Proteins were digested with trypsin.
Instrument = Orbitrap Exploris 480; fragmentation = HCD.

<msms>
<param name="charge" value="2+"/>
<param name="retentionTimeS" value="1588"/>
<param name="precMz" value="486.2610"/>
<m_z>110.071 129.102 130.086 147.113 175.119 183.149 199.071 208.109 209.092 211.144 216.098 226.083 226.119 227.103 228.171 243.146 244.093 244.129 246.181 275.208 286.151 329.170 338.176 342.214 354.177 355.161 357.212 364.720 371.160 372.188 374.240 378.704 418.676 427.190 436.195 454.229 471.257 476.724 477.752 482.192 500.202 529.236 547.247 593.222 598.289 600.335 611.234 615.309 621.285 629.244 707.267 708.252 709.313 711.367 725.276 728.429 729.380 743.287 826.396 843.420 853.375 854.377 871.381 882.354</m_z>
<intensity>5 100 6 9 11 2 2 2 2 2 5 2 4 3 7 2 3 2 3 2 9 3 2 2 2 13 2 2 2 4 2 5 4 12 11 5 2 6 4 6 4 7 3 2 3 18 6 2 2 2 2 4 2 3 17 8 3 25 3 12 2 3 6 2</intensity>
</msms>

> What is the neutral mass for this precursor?
970.507 Da, calculated as (m/z − 1.00728) × 2.

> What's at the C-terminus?
Lysine, written K.

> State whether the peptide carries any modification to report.
None.

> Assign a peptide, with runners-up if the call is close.
KNEPEQVK
Match confidence: secure

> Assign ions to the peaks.
y1-H2O: 129.102
y1-NH3: 130.086
y1: 147.113
b2-NH3: 226.119
y2-H2O: 228.171
b2: 243.146
y2: 246.181
b3-H2O: 354.177
b3-NH3: 355.161
y3-NH3: 357.212
b3: 372.188
y3: 374.240
internal PEQV: 454.229
precursor-NH3^2+: 477.752
b5: 598.289
y5: 600.335
b6-NH3: 709.313
y6-H2O: 711.367
y6: 729.380
y7-NH3: 826.396
y7: 843.420

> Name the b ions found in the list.
b2, b3 and b5.

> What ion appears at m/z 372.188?
m/z 372.188 corresponds to b3, i.e. the first 3 residues (KNE), charge 1+.

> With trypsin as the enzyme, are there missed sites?
Yes: after K1 (1 in all).